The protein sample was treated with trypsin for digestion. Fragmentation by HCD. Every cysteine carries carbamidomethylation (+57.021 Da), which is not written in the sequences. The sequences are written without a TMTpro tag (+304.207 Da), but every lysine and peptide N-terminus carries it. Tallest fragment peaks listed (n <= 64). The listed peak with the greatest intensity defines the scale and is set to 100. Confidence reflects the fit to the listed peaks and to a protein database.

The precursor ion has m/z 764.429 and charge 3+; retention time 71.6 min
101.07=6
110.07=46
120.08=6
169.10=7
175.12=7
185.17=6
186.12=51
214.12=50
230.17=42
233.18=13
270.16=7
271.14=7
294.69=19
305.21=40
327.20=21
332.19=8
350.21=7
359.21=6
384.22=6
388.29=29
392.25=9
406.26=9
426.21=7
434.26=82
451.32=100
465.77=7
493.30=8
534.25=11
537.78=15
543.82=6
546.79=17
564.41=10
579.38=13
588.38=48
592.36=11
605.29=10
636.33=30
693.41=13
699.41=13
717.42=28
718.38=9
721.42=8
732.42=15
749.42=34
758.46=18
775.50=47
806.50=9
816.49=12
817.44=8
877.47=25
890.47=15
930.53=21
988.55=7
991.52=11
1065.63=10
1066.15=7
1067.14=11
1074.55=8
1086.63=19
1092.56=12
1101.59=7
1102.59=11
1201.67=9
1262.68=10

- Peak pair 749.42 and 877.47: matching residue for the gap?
  Between the peaks lies a gap of 128.05, matching glutamine (Q), for which the residue mass is 128.06.

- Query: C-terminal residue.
  Residue: lysine (K).

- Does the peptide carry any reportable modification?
  Yes, report oxidation on W2.

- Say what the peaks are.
  y1 = 451.32, y2 = 588.38, y2^2 = 294.69, y3 = 717.42, y3^2 = 359.21, y4 = 816.49, y5 = 930.53, y5^2 = 465.77, y7 = 1086.63, y7^2 = 543.82, b1 = 434.26, b2 = 636.33, b3 = 749.42, b4 = 877.47, b5 = 991.52, b6 = 1092.56, b8 = 1262.68, y3-H2O = 699.41, y3-H2O^2 = 350.21, b6-H2O = 1074.55, a1 = 406.26, a3 = 721.42, internal-VN-CO = 186.12, internal-VN = 214.12, internal-GVN = 271.14, internal-LGVN = 384.22, immonium Q = 101.07, immonium H = 110.07, cleaved tag = 305.21

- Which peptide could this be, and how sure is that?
  EW[+15.9949]IQNTLGVNVEHK
Probability: 90%

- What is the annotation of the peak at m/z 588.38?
  You are looking at y2 at m/z 588.38, which corresponds to the last 2 residues (HK), charge 1+.